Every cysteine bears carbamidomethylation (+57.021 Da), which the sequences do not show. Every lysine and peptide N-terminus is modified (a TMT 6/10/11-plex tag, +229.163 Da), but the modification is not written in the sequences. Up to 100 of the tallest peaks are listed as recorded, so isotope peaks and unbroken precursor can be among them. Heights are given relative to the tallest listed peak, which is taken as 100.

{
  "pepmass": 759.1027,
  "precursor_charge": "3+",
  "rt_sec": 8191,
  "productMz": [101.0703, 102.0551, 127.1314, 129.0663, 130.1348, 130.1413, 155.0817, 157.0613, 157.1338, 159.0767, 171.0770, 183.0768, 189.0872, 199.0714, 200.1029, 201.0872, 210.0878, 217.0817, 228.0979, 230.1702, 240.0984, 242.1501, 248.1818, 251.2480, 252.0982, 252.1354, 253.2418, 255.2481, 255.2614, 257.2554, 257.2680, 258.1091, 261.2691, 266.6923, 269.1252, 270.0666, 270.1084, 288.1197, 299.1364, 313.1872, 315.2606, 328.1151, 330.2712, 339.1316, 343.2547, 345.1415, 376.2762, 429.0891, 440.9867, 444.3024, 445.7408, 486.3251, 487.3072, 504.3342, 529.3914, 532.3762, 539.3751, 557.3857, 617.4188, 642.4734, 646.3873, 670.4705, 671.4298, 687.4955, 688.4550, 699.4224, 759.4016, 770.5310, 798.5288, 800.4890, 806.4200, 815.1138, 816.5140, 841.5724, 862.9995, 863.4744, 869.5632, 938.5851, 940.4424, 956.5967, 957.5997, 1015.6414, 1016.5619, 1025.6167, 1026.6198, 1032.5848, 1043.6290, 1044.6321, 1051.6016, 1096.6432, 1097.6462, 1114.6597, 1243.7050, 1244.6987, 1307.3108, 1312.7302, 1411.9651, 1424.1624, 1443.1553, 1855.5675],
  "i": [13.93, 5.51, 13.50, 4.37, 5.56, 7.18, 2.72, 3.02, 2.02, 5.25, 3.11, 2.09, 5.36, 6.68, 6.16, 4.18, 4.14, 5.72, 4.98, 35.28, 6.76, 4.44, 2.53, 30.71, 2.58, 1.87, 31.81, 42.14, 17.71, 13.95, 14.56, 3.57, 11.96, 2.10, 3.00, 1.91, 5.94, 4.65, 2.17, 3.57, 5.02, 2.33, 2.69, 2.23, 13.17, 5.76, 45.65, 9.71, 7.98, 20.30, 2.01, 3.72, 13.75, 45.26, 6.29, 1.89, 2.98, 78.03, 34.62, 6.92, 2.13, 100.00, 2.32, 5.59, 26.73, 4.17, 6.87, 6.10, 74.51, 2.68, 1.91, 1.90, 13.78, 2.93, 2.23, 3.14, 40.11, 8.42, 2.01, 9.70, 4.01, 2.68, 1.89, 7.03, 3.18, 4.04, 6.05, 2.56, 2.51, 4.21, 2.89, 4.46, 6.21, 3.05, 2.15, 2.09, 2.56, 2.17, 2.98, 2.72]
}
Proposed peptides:
1. LTLLQASSAESEQALQK (secure, 99%)
Modified residues: only the fixed ones | Molecular formula: C93[13C]8H173N23[15N]2O33 | Calculated mass: 2274.2837 Da | Precursor error: +1.1 ppm | Explained intensity: 72% | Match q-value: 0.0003 | Order not shown by the fragments: S11-E12
Ion assignments: 101.0703 -> imm Q; 102.0551 -> imm E; 127.1314 -> reporter ion; 130.1348 -> reporter ion; 130.1413 -> reporter ion; 159.0767 -> int(AS); 183.0768 -> int(AE-18); 189.0872 -> int(ES-28); 199.0714 -> int(ES-18); 200.1029 -> int(QA); 201.0872 -> int(AE); 217.0817 -> int(ES); 230.1702 -> whole tag; 240.0984 -> int(EQ-18); 242.1501 -> int(LQ); 258.1091 -> int(EQ); 270.1084 -> int(SAE-18); 288.1197 -> int(SAE); 313.1872 -> int(LQA); 315.2606 -> a1; 343.2547 -> b1; 345.1415 -> int(SEQ); 376.2762 -> y1; 444.3024 -> b2; 486.3251 -> y2-18; 487.3072 -> y2-17; 504.3342 -> y2; 529.3914 -> a3; 539.3751 -> b3-18; 557.3857 -> b3; 617.4188 -> y3; 642.4734 -> a4; 670.4705 -> b4; 671.4298 -> y4-17; 688.4550 -> y4; 770.5310 -> a5; 798.5288 -> b5; 816.5140 -> y5; 841.5724 -> a6; 869.5632 -> b6; 938.5851 -> b7-18; 956.5967 -> b7; 957.5997 -> b7+i; 1015.6414 -> a8; 1025.6167 -> b8-18; 1026.6198 -> b8-18+i; 1032.5848 -> y7; 1043.6290 -> b8; 1044.6321 -> b8+i; 1114.6597 -> b9; 1243.7050 -> b10; 1244.6987 -> b10+i; 1312.7302 -> b11-18

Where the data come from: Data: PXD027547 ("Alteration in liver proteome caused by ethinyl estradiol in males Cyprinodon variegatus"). Organism of origin: Cyprinodon variegatus. The sample: run type: fraction series; material: liver; sex: male; TMT mix: 5 ethinyl estradiol 100 ng/L pools and 5 solvent control (DMSO) pools; time: 7 days exposure. The protein sample was treated with trypsin for digestion. Run on LTQ Orbitrap Elite.